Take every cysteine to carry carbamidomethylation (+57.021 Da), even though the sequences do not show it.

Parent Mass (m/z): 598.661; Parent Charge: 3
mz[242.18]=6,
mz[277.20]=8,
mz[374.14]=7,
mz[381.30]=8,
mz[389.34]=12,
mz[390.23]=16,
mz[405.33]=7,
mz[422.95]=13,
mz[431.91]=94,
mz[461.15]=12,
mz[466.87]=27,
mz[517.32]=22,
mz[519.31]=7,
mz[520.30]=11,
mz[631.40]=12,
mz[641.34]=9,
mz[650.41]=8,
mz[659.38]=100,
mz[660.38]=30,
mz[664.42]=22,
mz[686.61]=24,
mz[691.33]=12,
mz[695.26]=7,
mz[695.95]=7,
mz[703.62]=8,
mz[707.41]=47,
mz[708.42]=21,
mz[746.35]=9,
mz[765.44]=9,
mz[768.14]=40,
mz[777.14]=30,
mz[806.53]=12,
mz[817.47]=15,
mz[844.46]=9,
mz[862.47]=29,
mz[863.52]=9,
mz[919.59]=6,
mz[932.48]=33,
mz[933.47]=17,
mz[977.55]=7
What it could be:
1. IKYPMLADPTFQLTR, probability 99%
Theoretical neutral mass: 1792.9546 Da
Intensity explained: 54%
Backbone bonds with an ion: 9 of 14
Order not fixed by the main ion series: I1-K2, P4-L6, L13-R15
Assigned peaks: 389.34 (y3 +LTR), 517.32 (y4 +Q), 664.42 (y5 +F), 765.44 (y6 +T), 862.47 (y7 +P), 431.91 (y7^2+), 977.55 (y8 +D), 695.26 (y12^2+), 777.14 (y13^2+ +Y), 242.18 (b2 +IK), 405.33 (b3 +Y), 746.35 (b6 +PML), 817.47 (b7 +A), 932.48 (b8 +D), 466.87 (b8^2+), 703.62 (b12^2+), 844.46 (y7-18), 422.95 (y7-18^2+), 768.14 (y13-18^2+), 863.52 (y7 13C), 933.47 (b8 13C)

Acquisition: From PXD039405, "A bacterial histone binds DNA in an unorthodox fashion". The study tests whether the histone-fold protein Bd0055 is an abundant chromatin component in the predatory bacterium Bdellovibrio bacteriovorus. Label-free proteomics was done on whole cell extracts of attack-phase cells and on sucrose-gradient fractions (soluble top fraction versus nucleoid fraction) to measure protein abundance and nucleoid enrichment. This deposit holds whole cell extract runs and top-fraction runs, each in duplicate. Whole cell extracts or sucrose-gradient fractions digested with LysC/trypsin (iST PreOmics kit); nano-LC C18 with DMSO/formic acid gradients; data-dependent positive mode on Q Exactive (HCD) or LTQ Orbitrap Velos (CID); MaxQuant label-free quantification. Proteins were cut into peptides with trypsin. The fragmentation method was CID. Fragment tolerance: 0.5 m/z.